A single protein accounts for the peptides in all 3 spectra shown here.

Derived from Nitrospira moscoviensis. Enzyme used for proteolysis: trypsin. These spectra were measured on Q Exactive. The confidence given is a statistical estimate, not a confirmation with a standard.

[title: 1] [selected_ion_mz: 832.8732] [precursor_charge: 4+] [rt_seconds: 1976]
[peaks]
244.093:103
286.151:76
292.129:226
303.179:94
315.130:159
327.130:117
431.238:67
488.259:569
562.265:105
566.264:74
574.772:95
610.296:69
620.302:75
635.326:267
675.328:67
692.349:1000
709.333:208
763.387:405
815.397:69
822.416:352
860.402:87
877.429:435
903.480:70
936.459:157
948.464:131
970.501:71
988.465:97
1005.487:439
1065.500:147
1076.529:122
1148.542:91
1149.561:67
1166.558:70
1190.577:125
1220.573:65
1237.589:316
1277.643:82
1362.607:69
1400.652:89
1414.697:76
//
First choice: KGNFDFINETAYQFGSM[Oxidation]GDNAGANAGFGQQR (prob. 0.99)
Labelled peaks: [(303.179, "y2"), (431.238, "y3"), (488.259, "y4"), (635.326, "y5"), (692.349, "y6"), (763.387, "y7"), (877.429, "y8"), (948.464, "y9"), (1005.487, "y10"), (1076.529, "y11"), (1190.577, "y12"), (1362.607, "y14"), (562.265, "b5"), (709.333, "b6"), (822.416, "b7"), (936.459, "b8"), (1065.500, "b9"), (1166.558, "b10"), (1237.589, "b11"), (1400.652, "b12"), (286.151, "y2-NH3"), (675.328, "y6-NH3"), (860.402, "y8-NH3"), (988.465, "y10-NH3"), (1148.542, "b10-H2O"), (574.772, "b10-H2O²⁺"), (1220.573, "b11-NH3"), (610.296, "b11-H2O²⁺"), (244.093, "int NE"), (292.129, "int YQ")]
Looks chimeric with: NAELEAQLAAAHSEASGLLTASGER, 3+, precursor 832.75. Ions: b3 315.130, y6 620.302, y13 1277.643, y14 1414.697

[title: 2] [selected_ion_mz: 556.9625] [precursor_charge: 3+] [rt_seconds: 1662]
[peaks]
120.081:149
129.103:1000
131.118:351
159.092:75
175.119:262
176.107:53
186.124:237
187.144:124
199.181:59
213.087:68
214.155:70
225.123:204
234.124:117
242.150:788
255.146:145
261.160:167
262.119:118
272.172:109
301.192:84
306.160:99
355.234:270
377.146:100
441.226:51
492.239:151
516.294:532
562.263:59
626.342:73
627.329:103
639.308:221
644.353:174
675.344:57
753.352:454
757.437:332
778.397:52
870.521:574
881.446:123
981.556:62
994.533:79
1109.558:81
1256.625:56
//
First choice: IGKNFDLKNFWMR (prob. 0.99)
Labelled peaks: [(175.119, "y1"), (306.160, "y2"), (492.239, "y3"), (639.308, "y4"), (753.352, "y5"), (881.446, "y6"), (441.226, "y6²⁺"), (994.533, "y7"), (1109.558, "y8"), (1256.625, "y9"), (778.397, "y12²⁺"), (675.344, "b6"), (377.146, "int NFD"), (120.081, "F immonium"), (159.092, "W immonium")]
Looks chimeric with: LQLLQPFPR, 2+, precursor 556.34. Ions: b2 242.150, y2 272.172, b3 355.234, y4 516.294, y5 644.353, y6 757.437, y7 870.521

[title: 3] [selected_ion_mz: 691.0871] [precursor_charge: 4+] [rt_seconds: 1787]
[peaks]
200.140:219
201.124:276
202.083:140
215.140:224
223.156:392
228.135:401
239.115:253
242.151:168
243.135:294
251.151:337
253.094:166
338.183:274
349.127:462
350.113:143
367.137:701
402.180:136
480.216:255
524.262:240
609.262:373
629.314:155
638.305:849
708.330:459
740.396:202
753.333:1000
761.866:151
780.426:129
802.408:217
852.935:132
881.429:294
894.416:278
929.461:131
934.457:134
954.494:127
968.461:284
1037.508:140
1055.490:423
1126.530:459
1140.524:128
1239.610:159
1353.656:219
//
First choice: NDHIEVWYTHLNLASSKDNWYR (prob. 0.99)
Labelled peaks: [(338.183, "y2"), (524.262, "y3"), (638.305, "y4"), (753.333, "y5"), (881.429, "y6"), (968.461, "y7"), (1055.490, "y8"), (1126.530, "y9"), (1239.610, "y10"), (1353.656, "y11"), (802.408, "y13²⁺"), (852.935, "y14²⁺"), (934.457, "y15²⁺"), (367.137, "b3"), (480.216, "b4"), (609.262, "b5"), (708.330, "b6"), (894.416, "b7"), (761.866, "b12²⁺"), (349.127, "b3-H2O"), (350.113, "b3-NH3"), (1140.524, "b9-H2O"), (202.083, "a2"), (200.140, "int LN-CO"), (215.140, "int IE-CO"), (223.156, "int HI-CO"), (228.135, "int LN"), (239.115, "int TH"), (243.135, "int IE"), (251.151, "int HI"), (253.094, "int DH"), (402.180, "int YTH")]

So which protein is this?
Alginate export domain-containing protein (NITMOv2_4425, A0A0K2GIM6).

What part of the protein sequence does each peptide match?
IGKNFDLKNFWMR (68-80), KGNFDFINETAYQFGSMGDNAGANAGFGQQR (354-384), NDHIEVWYTHLNLASSKDNWYR (476-497).

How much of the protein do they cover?
66 of its 568 residues (12%).